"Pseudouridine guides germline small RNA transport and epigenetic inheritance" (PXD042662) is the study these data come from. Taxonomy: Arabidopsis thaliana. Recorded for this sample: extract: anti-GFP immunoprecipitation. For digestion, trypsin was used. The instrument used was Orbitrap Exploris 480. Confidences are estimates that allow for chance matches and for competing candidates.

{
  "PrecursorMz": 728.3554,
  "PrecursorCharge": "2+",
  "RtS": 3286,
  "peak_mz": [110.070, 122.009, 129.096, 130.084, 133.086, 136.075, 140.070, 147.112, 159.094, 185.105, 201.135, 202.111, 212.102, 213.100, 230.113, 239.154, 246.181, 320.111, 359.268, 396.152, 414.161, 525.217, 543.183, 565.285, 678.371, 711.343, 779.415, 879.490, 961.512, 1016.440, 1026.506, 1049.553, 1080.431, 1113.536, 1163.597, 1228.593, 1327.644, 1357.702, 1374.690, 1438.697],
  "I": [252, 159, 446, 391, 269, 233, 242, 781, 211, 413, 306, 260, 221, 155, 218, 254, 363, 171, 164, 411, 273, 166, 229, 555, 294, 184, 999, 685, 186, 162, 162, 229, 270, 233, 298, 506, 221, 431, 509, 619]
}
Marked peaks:
y1-17: 130.084
y1: 147.112
b2-18: 212.102
b2: 230.113
y2: 246.181
internal LGC(+45.99): 320.111
y3: 359.268
b4-17: 414.161
y5: 565.285
y6: 678.371
y7: 779.415
y12: 1327.644
Potential peptides:
1) QTNSM(+15.99)VTLGC(+45.99)LVK - 99%
Modifications: oxidation on M5 and methylthio (MMTS) blocking on C10
Monoisotopic mass: 1454.6931 Da
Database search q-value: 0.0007
Observed mass: 1454.696 Da